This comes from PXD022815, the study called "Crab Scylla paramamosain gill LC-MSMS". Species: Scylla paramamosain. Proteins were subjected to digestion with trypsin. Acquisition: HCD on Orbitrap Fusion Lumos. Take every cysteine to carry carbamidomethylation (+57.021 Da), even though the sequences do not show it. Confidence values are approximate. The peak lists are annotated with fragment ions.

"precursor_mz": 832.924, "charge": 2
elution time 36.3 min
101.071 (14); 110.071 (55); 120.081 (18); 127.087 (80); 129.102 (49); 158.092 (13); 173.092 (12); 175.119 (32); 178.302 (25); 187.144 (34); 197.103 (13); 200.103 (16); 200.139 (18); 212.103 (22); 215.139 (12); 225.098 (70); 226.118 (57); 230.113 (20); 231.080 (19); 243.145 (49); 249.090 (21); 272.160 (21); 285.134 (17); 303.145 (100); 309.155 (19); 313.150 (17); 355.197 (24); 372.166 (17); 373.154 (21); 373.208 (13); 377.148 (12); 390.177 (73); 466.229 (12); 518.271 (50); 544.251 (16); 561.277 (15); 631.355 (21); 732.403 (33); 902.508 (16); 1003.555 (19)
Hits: unassigned
Precursor neutral mass: 1663.833 Da